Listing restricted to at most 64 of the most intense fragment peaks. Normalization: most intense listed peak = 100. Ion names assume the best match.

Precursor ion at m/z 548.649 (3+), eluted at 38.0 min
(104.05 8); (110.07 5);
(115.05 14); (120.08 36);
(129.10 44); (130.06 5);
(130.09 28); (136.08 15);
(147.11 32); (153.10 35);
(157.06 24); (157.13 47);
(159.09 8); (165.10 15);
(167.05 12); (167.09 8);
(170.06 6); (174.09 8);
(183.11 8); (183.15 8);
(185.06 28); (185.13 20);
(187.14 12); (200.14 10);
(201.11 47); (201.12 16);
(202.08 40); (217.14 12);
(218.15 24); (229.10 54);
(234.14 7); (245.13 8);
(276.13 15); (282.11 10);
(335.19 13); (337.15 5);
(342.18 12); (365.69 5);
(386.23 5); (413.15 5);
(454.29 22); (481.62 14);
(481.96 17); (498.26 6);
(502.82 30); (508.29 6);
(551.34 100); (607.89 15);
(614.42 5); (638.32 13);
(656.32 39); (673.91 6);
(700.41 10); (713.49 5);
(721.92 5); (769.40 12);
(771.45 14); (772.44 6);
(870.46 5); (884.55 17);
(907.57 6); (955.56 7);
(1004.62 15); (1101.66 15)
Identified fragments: y1 147.11, y2 218.15, y6 614.42, y7 713.49, y8 907.57, y8++ 454.29, y9 1004.62, y9++ 502.82, y10++ 551.34, y11++ 607.89, y13+++ 481.62, b2 202.08, y1-H2O 129.10, y1-NH3 130.09, y2-H2O 200.14, y2-NH3 201.12, b2-NH3 185.06, b3-NH3 282.11, b4-NH3 413.15, a2 174.09, int(PML) 342.18, int(PPH[Carbamidomethyl]VVL) 700.41, imm(M) 104.05, imm(H) 110.07, y13+++ M+1 481.96
Leading candidate: SNPMLPPH[Carbamidomethyl]VVLAIAK (90%)
PTMs: carbamidomethylation on H8; Calculated monoisotopic mass: 1642.9229 Da; Share of listed intensity explained: 46%; Neutral mass: 1642.925 Da

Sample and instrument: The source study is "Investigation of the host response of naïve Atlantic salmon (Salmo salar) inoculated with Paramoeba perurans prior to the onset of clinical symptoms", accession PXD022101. Organism of origin: Salmo salar. The protease used was trypsin. The spectra come from Q Exactive, and fragmentation was by HCD.